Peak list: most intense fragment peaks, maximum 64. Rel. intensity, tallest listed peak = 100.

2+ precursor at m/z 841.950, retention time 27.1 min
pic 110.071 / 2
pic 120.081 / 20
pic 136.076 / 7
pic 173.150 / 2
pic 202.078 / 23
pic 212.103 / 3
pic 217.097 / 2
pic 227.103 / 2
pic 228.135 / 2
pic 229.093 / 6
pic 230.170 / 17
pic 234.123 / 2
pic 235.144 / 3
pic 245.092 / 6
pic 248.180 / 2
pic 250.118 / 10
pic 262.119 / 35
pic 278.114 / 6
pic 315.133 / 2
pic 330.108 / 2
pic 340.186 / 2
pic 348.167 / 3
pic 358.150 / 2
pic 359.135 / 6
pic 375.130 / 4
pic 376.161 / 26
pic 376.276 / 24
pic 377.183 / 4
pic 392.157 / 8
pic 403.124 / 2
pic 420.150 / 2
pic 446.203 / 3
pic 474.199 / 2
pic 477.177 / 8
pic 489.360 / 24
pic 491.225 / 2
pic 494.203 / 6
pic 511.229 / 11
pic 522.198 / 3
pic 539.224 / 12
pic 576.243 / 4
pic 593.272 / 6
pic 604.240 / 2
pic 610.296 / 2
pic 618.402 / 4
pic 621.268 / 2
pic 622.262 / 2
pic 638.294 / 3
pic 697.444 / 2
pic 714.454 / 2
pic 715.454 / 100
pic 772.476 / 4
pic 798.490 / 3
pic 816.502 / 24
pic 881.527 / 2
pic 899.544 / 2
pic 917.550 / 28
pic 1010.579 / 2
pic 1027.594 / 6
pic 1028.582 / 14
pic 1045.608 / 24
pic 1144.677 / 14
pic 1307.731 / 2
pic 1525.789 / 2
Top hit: FNNYVQTTPELK[+229.1629]
Confidence in the match: near certain
Mods: a TMT 6/10/11-plex tag on K12
Elemental formula: C74[13C]4H120N17[15N]O23
Calculated monoisotopic mass: 1681.8878 Da
Matched intensity: 83%
Bond coverage: 10 of 11
Measured neutral mass: 1681.885 Da
Identified fragments: 120.081: Imm-F | 136.076: Imm-Y | 227.103: internal PE | 228.135: internal VQ | 229.093: internal NN | 230.170: intact tag | 234.123: a2 | 245.092: b2-NH3 | 250.118: internal NY-CO | 262.119: b2 | 278.114: internal NY | 340.186: internal PEL | 348.167: a3 | 358.150: b3-H2O | 359.135: b3-NH3 | 376.161: b3 | 376.276: y1 | 377.183: internal NYV | 392.157: internal NNY | 489.360: y2 | 491.225: internal NNYV | 511.229: a4 | 522.198: b4-NH3 | 539.224: b4 | 610.296: a5 | 618.402: y3 | 621.268: b5-NH3 | 638.294: b5 | 697.444: y4-H2O | 715.454: y4 | 798.490: y5-H2O | 816.502: y5 | 899.544: y6-H2O | 917.550: y6 | 1027.594: y7-H2O | 1028.582: y7-NH3 | 1045.608: y7 | 1144.677: y8 | 1307.731: y9

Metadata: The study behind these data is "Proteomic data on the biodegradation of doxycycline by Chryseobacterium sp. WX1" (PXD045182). Sample: Chryseobacterium sp. P567. Sample details: strain: WX1; material: cells; time: 24 h; medium: doxycycline degradation medium. The protein sample was treated with trypsin for digestion. Fragment spectra were generated by HCD and measured on Orbitrap Exploris 480.